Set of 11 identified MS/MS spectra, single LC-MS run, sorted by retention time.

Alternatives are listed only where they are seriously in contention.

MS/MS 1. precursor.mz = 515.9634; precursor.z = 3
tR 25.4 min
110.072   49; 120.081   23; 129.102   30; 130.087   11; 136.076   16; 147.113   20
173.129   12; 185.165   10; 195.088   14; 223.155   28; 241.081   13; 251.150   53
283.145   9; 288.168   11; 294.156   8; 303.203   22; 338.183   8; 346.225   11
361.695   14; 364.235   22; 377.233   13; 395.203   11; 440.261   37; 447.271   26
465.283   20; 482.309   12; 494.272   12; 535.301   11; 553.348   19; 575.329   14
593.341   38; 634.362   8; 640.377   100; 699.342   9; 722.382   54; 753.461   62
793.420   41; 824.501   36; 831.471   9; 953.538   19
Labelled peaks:
640.377	y6
753.461	y7
722.382	b6
251.150	b2
110.072	immonium H
793.420	b7
593.341	b5
440.261	y4
824.501	y8
129.102	y1-H2O
223.155	a2
447.271	b4-H2O
303.203	y3
364.235	b3
465.283	b4
147.113	y1
953.538	y9
553.348	y5
575.329	b5-H2O
361.695	b6++
195.088	HG internal
377.233	y7++
288.168	b5-H2O++
346.225	b3-H2O
130.087	y1-NH3
395.203	SIHG internal
338.183	SIH internal
294.156	HGV internal
Interpretation: HLLTQEALSIHGVK
Match confidence: 99%
Mods: none | Molecular formula: C69H116N20O20 | Monoisotopic mass: 1544.8675 Da | Matched intensity: 85% | Residues the ladder does not order: H1-L2, G12-V13

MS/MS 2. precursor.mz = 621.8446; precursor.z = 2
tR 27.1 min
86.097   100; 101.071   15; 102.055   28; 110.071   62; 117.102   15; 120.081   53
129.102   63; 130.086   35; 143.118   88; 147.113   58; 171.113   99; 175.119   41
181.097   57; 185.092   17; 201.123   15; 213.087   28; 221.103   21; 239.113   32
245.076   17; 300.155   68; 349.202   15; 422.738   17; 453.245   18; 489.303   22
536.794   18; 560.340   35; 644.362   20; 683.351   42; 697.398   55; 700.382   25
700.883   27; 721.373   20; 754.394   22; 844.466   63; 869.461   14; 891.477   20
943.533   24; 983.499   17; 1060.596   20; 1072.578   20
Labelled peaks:
86.097	immonium L/I
171.113	b2
143.118	a2
300.155	b3
129.102	y1-H2O
844.466	y8
110.071	immonium H
147.113	y1
697.398	y7
120.081	immonium F
683.351	b6
130.086	y1-NH3
560.340	y6
102.055	immonium E
943.533	y9
489.303	y5
754.394	b7
1072.578	y10
536.794	y10++
422.738	y8++
983.499	b10
349.202	y7++
Interpretation: GLEVFHAGTALK
Match confidence: 99%
Mods: none | Molecular formula: C57H91N15O16 | Monoisotopic mass: 1241.6768 Da | Matched intensity: 70% | Residues the ladder does not order: G1-L2, G8-A10

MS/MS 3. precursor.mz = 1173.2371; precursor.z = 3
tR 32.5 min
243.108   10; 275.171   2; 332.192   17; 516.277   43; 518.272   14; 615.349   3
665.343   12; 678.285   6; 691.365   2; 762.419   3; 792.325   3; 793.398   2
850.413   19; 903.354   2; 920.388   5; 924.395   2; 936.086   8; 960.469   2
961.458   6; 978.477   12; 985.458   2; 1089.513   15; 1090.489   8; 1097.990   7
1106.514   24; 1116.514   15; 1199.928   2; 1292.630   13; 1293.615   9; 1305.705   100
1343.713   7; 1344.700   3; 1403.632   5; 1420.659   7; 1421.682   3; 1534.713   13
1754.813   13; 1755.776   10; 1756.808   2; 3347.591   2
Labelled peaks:
1106.514	y18++
850.413	y7
332.192	y3
1089.513	y9-NH3
518.272	y4
1292.630	y10
1754.813	y14
1534.713	y12
978.477	y8
665.343	y5
243.108	NQ internal
1097.990	y18-NH3++
1420.659	y11
961.458	y8-NH3
1403.632	y11-NH3
793.398	y6
275.171	y2
985.458	y16++
Interpretation: FRGRGNNRGYKNQSQGYNQWQQGQFWGQK
Match confidence: 90%
Mods: none | Molecular formula: C154H221N53O44 | Monoisotopic mass: 3516.6685 Da | Matched intensity: 45% | Residues the ladder does not order: F1-K11, N12-Q13, S14-Q15, G16-Y17, W20-Q21, Q28-K29

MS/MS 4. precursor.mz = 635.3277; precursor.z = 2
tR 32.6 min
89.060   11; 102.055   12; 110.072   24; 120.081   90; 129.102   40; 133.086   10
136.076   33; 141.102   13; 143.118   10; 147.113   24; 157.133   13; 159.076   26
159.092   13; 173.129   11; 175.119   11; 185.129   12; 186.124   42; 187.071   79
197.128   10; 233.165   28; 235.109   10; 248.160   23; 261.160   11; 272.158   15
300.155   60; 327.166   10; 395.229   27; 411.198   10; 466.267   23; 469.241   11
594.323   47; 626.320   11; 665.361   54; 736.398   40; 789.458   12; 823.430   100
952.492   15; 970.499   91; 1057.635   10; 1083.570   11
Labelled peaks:
823.430	y9
970.499	y10
120.081	immonium F
187.071	b2
300.155	b3
665.361	y7
594.323	y6
129.102	y1-H2O
736.398	y8
233.165	IF-CO internal
395.229	y3
159.076	a2
147.113	y1
248.160	y2
466.267	y4
272.158	a3
952.492	y10-H2O
102.055	immonium E
626.320	p-H2O++
261.160	IF internal
235.109	FS internal
Interpretation: GEIFSAAGAAFTK
Match confidence: 99%
Mods: none | Molecular formula: C58H88N14O18 | Monoisotopic mass: 1268.6401 Da | Matched intensity: 75% | Residues the ladder does not order: G1-E2, G8-A9

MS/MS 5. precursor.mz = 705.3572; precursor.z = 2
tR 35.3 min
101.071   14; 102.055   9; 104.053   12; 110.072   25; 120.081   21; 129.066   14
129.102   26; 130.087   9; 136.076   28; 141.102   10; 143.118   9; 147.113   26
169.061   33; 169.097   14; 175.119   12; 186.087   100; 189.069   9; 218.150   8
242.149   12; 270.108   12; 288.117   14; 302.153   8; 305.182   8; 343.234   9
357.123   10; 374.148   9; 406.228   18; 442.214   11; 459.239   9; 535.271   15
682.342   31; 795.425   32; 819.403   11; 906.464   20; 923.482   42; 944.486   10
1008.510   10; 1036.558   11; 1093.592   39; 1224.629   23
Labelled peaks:
186.087	b2
923.482	y8
1093.592	y10
169.061	b2-NH3
795.425	y7
682.342	y6
129.102	y1-H2O
147.113	y1
1224.629	y11
120.081	immonium F
906.464	y8-NH3
406.228	y4
535.271	y5
101.071	immonium Q
104.053	immonium M
242.149	IQ internal
1036.558	y9
357.123	b4-NH3
130.087	y1-NH3
374.148	b4
189.069	MG internal
102.055	immonium E
305.182	y3
218.150	y2
302.153	MGI internal
Interpretation: GQMGIQLFETSAK
Match confidence: 99%
Mods: none | Molecular formula: C61H100N16O20S | Monoisotopic mass: 1408.7021 Da | Matched intensity: 73% | Residues the ladder does not order: G1-Q2

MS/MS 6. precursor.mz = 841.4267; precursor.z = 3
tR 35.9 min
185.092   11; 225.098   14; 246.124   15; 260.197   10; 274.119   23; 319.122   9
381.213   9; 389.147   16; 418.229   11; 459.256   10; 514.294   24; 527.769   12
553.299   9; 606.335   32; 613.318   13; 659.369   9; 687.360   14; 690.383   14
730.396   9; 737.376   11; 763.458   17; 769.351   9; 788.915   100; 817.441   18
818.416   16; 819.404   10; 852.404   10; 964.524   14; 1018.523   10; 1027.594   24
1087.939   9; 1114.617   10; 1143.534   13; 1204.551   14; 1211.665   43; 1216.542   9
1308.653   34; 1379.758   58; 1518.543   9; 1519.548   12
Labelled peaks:
1379.758	y15
1211.665	y13
606.335	y13++
514.294	y11++
1027.594	y11
274.119	b2
817.441	y9
389.147	b3
246.124	a2
690.383	y15++
1143.534	b11
185.092	PS internal
418.229	y4
1114.617	y12
769.351	b7
381.213	PSPV internal
659.369	y7
553.299	PSPLSA internal
Interpretation: SWDPSPVSSTVPAPSPLSAAAVSPSK
Match confidence: 90%
Mods: none | Molecular formula: C112H176N28O38 | Monoisotopic mass: 2521.2700 Da | Matched intensity: 49% | Residues the ladder does not order: S1-W2, P4-V7, S8-V11, P12-A13, P16-L17, S18-A19, A20-V22, S23-K26

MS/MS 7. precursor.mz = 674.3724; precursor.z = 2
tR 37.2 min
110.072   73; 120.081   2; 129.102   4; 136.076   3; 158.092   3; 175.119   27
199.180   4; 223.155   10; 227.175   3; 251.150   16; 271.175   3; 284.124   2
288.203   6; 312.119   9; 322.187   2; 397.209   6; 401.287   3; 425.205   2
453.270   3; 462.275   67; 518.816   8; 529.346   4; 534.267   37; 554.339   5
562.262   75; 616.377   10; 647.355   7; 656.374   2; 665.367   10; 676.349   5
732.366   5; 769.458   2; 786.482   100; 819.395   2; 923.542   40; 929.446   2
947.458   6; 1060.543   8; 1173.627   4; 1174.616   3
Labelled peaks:
786.482	y7
562.262	b5
110.072	immonium H
462.275	y8++
923.542	y8
534.267	a5
175.119	y1
251.150	LH internal
665.367	p-H2O++
616.377	y5
223.155	LH-CO internal
312.119	b3
1060.543	b10
518.816	y9++
947.458	b9
397.209	a4
288.203	y2
732.366	b7
554.339	y10++
529.346	y4
1173.627	b11
199.180	LL-CO internal
401.287	y3
158.092	y1-NH3
453.270	y8-H2O++
227.175	LL internal
271.175	y2-NH3
656.374	y6-NH3
284.124	a3
769.458	y7-NH3
425.205	b4
819.395	b8
322.187	ALH internal
929.446	b9-H2O
Interpretation: (pyro)-QEALHLGSQLLR
Match confidence: 99%
Mods: cyclisation to pyroglutamate on the N-terminus | Molecular formula: C59H98N18O18 | Monoisotopic mass: 1346.7306 Da | Matched intensity: 96% | Residues the ladder does not order: Q1-E2, L6-G7

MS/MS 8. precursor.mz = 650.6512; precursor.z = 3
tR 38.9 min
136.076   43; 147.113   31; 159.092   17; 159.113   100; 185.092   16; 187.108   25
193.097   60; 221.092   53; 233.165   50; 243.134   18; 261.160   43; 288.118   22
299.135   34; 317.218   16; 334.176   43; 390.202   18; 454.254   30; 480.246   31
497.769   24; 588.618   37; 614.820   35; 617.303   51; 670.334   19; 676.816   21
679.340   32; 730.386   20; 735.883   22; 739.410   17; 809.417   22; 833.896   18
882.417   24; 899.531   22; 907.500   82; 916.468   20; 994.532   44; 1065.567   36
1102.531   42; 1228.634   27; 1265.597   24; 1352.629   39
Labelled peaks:
159.113	a2
617.303	y5
136.076	immonium Y
1102.531	y9
1352.629	y11
588.618	y15+++
299.135	PSN internal
147.113	y1
480.246	y4
187.108	b2
1265.597	y10
882.417	y15++
676.816	y11++
730.386	y6
916.468	y7
833.896	y14++
159.092	immonium W
Interpretation: SVPSNLSYGEWLHGFEK
Match confidence: 99%
Mods: none | Molecular formula: C90H128N22O27 | Monoisotopic mass: 1948.9319 Da | Matched intensity: 43% | Residues the ladder does not order: S1-V2, S4-L6, G9-E10, G14-E16

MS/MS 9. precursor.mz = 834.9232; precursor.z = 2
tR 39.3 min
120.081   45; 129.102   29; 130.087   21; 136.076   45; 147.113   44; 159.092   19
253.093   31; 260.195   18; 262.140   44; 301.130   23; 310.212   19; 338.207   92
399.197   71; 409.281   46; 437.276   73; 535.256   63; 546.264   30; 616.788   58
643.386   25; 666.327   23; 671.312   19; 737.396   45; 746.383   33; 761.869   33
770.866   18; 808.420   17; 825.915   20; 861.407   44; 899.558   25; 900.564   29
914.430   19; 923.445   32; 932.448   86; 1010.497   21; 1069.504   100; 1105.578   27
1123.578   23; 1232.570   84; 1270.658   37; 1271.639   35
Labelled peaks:
1069.504	y9
338.207	b3
932.448	y8
1232.570	y10
437.276	b4
399.197	y3
535.256	y9++
616.788	y10++
409.281	a4
737.396	b6
136.076	immonium Y
120.081	immonium F
262.140	y2
861.407	y7
147.113	y1
761.869	b13++
746.383	y6
253.093	HD internal
546.264	y4
129.102	y1-H2O
1123.578	b10
301.130	YH internal
666.327	y11++
130.087	y1-NH3
1010.497	b9
825.915	p-H2O++
914.430	y8-H2O
310.212	a3
Interpretation: (pyro)-QLLVYHADSLFHDK
Match confidence: 99%
Mods: cyclisation to pyroglutamate on the N-terminus | Molecular formula: C78H113N19O22 | Monoisotopic mass: 1667.8308 Da | Matched intensity: 81% | Residues the ladder does not order: Q1-L3

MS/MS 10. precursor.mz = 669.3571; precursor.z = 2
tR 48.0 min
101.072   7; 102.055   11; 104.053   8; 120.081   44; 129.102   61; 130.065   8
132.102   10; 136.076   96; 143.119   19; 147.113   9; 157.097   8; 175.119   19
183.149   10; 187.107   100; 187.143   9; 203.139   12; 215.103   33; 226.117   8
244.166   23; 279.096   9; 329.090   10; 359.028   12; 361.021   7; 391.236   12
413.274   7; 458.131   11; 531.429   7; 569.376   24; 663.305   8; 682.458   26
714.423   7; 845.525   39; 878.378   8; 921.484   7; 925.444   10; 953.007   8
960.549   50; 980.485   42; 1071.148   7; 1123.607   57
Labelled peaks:
187.107	a2
136.076	immonium Y
1123.607	y9
960.549	y8
845.525	y7
215.103	b2
682.458	y6
569.376	y5
203.139	y2
132.102	y1
925.444	b7
279.096	YD internal
413.274	y4
Interpretation: DVYDYLRPIAL
Match confidence: 99%
Mods: none | Molecular formula: C63H96N14O18 | Monoisotopic mass: 1336.7027 Da | Matched intensity: 55% | Residues the ladder does not order: D1-V2, P8-I9

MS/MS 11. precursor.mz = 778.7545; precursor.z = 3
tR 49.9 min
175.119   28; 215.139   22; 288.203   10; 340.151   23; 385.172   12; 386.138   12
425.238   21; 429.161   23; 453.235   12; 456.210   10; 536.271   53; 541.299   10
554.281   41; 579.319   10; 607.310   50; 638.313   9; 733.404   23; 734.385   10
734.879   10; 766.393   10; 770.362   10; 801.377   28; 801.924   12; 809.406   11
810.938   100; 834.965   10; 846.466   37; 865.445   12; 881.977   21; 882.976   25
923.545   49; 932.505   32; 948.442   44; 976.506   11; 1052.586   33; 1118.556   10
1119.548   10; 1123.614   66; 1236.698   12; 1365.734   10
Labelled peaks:
810.938	y15++
1123.614	y10
923.545	y8
554.281	b5-NH3
846.466	y16++
1052.586	y9
932.505	y18++
175.119	y1
340.151	b3-NH3
215.139	LT internal
881.977	y17++
453.235	b4-NH3
801.924	y15-H2O++
1236.698	y11
385.172	PASE internal
288.203	y2
1365.734	y12
Interpretation: QDLLTAAPASEIAEGLNLHTIR via the M+1 peak
Match confidence: 90%
Mods: none | Molecular formula: C101H169N29O34 | Monoisotopic mass: 2332.2387 Da | Matched intensity: 55% | Residues the ladder does not order: Q1-L4, P8-S10, G15-T20

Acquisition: Sample: Homo sapiens. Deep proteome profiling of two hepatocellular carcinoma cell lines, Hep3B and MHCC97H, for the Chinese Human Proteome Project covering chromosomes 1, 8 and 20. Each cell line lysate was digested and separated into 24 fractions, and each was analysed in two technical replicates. The sample: run type: fraction series; strain: Hep3B; material: cells; health: hepatocellular carcinoma; method: Q Exactive, data-dependent LC-MS/MS; fraction: fraction 10. The peptide ions were fragmented by HCD.